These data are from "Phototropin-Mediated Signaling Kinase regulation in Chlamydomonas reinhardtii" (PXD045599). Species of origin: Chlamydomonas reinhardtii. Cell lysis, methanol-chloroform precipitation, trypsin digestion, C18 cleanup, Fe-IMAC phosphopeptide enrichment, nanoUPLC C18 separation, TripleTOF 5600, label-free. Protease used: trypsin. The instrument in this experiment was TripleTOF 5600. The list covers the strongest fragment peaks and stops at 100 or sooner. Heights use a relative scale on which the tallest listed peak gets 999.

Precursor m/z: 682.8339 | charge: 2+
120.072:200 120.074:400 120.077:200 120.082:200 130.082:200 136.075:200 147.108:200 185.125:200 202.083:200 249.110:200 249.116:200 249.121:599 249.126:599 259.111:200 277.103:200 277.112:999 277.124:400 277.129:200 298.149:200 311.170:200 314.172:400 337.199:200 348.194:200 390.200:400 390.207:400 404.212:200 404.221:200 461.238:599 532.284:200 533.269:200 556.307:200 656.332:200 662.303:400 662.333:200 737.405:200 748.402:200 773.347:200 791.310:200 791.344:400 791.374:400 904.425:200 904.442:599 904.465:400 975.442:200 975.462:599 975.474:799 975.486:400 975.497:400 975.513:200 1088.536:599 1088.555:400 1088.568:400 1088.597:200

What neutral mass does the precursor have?
1363.653 Da, where the mass equals 2 times (m/z − 1.00728).

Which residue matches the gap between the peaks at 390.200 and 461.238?
The peaks are 71.038 apart, matching alanine (A) with residue mass 71.037.

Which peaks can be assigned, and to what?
{"a2": 249.121, "b4": 461.238, "y9": 975.462, "int(EIA)": 314.172, "b3": 390.200, "y6": 662.303, "y7": 791.344, "y10": 1088.555, "imm F": 120.082, "b2-H2O": 259.111, "y4": 404.212, "b5-H2O": 556.307, "y8": 904.425}

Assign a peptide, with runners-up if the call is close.
FEIALEEEGAEK
Certainty: almost certain, 99%

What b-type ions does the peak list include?
b3 and b4.